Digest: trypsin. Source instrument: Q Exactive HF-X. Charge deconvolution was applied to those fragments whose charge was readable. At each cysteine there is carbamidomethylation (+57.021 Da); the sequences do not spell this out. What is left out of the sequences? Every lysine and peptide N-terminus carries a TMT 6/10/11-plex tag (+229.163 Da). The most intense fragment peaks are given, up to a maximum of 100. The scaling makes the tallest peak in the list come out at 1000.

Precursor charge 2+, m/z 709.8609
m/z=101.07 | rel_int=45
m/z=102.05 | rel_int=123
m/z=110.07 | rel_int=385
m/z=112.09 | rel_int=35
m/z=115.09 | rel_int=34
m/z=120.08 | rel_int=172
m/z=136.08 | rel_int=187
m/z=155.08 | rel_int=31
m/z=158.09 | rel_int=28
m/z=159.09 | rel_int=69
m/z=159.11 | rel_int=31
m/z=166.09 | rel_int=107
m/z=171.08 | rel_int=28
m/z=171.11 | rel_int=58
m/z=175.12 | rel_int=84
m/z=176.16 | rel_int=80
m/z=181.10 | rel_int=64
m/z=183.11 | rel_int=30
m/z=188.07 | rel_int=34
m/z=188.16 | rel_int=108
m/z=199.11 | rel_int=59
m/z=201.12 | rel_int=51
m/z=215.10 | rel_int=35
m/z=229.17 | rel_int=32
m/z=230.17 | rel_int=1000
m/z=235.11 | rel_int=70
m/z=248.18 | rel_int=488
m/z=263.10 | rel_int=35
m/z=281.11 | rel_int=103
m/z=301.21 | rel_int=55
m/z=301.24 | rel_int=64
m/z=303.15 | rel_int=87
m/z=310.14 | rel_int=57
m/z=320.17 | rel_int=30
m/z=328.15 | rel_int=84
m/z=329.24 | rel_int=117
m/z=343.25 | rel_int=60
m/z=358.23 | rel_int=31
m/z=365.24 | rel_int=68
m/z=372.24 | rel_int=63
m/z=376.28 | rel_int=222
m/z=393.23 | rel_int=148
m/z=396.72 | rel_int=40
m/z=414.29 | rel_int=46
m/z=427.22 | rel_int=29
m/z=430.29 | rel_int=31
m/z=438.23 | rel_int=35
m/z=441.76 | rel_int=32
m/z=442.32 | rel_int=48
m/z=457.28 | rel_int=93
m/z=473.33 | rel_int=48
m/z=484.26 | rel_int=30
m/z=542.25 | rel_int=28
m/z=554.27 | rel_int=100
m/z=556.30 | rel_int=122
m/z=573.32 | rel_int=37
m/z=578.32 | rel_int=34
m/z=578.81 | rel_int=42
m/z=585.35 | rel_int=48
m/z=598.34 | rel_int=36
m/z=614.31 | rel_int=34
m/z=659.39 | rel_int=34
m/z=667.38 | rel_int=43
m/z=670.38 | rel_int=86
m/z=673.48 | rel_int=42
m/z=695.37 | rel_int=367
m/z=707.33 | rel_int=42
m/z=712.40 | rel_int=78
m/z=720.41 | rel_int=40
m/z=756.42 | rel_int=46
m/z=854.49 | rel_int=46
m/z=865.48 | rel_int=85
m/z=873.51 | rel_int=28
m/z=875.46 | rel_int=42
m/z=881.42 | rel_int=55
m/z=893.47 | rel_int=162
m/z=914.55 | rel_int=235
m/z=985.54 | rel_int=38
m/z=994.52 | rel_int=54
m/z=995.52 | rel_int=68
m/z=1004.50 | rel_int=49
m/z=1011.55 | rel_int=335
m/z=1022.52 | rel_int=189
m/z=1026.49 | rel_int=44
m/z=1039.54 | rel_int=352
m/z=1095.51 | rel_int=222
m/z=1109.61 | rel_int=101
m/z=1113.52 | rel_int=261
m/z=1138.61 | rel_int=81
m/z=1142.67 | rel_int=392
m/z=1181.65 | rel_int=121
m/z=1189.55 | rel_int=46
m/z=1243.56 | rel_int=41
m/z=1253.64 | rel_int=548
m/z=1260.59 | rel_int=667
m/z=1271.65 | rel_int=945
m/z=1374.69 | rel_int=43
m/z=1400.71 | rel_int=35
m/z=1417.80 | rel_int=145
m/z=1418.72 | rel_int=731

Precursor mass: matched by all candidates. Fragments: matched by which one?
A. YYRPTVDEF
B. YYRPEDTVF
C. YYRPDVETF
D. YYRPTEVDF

Answer: D (YYRPTEVDF). Matched fragment ions of the b and y series: 7 for A, 7 for B, 7 for C and 10 for D.

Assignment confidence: 0.98
Peaks accounted for: 102.05 -> immonium E, 112.09 -> immonium R-NH3, 120.08 -> immonium F, 136.08 -> immonium Y, 166.09 -> y1, 230.17 -> tag ion, 263.10 -> y2-H2O, 281.11 -> y2, 310.14 -> int(PTE-H2O), 328.15 -> int(PTE), 365.24 -> a1, 393.23 -> b1, 396.72 -> b4-NH3^2, 427.22 -> int(PTEV), 542.25 -> int(PTEVD), 556.30 -> b2, 695.37 -> b3-NH3, 707.33 -> y6, 712.40 -> b3, 893.47 -> b5-NH3, 1011.55 -> a6, 1022.52 -> b6-NH3, 1026.49 -> y8, 1039.54 -> b6, 1138.61 -> b7, 1253.64 -> b8, 1418.72 -> precursor